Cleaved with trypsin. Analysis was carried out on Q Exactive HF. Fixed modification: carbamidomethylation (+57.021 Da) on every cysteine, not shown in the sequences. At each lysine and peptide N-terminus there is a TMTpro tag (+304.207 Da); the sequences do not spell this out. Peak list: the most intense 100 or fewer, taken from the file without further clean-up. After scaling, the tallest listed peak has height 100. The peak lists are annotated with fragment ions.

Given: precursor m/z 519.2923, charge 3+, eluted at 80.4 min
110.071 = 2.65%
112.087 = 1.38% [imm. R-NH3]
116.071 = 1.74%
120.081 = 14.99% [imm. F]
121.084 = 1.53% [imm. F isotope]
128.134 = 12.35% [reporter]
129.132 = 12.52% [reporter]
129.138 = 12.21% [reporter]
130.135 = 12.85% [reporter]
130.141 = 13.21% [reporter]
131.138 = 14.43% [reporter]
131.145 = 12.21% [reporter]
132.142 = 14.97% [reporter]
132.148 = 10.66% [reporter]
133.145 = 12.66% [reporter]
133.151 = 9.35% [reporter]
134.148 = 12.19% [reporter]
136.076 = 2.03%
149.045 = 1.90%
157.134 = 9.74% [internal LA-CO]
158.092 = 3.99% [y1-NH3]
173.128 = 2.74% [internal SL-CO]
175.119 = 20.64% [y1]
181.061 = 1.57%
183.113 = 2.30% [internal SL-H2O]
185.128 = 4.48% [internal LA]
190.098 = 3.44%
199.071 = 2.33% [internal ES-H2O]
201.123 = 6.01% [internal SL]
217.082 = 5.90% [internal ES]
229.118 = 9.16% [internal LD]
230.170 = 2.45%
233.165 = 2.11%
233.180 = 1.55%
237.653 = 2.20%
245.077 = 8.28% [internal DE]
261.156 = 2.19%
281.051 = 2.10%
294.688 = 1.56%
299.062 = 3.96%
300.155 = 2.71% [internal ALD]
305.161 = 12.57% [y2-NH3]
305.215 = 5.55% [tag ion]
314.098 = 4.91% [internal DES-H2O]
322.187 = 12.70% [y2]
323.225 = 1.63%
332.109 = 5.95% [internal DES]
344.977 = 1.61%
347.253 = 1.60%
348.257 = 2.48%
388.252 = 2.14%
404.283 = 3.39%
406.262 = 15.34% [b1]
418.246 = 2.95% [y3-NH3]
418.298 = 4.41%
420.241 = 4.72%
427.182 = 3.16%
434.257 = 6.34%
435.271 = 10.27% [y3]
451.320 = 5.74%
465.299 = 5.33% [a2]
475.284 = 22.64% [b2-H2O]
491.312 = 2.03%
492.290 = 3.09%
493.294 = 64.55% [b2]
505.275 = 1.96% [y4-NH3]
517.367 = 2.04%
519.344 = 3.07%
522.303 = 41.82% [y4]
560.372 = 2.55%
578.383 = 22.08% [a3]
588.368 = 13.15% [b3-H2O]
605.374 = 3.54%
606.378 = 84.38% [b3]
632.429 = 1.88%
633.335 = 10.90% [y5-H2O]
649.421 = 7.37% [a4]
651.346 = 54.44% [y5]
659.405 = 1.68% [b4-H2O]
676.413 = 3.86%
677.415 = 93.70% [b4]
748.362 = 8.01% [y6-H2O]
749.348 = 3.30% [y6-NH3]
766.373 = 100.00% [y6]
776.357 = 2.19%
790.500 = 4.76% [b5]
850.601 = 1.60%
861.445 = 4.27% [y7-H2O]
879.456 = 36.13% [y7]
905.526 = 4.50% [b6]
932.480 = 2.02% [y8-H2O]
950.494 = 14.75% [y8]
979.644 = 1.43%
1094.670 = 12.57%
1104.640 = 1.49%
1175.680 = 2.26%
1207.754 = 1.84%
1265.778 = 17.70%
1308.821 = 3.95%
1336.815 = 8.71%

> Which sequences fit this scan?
{"TSLALDESLFR": "99%"}

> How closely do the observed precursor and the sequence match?
By calculation the m/z is 519.2932, which means an error of -1.8 ppm.

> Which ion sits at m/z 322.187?
The peak at m/z 322.187 comes from y2, that is, the last 2 residues (FR), charge 1+.